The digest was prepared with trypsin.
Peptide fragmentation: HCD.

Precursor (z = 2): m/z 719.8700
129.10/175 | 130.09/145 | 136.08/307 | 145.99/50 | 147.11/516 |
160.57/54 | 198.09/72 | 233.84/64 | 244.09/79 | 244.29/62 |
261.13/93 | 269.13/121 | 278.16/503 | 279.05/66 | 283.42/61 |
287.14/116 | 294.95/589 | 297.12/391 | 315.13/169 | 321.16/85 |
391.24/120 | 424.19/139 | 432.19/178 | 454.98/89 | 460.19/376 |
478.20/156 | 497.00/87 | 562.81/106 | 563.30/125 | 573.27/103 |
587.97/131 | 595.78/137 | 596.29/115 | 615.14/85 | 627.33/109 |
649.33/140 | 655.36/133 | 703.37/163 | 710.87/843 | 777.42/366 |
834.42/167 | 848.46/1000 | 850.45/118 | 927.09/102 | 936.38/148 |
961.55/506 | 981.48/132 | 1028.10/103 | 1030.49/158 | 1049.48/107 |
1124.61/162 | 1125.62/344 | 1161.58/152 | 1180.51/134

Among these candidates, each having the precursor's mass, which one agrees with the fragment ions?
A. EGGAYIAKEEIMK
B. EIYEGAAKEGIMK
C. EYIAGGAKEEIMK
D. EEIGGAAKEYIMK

A. Count of matched b and y ions: 13 for A, 4 for B, 7 for C and 4 for D.

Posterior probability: 0.99
Assignments:
147.11  y1 +K
278.16  y2 +M
391.24  y3 +I
649.33  y5 +EE
777.42  y6 +K
848.46  y7 +A
961.55  y8 +I
1124.61  y9 +Y
562.81  y9++
655.36  y12++ +GGA
244.09  b3 +EGG
315.13  b4 +A
478.20  b5 +Y
1161.58  b11
129.10  y1-H2O
130.09  y1-NH3
261.13  y2-NH3
297.12  b4-H2O
460.19  b5-H2O
573.27  b6-H2O
1030.49  b10-H2O
287.14  a4
710.87  prec-H2O++
136.08  Imm-Y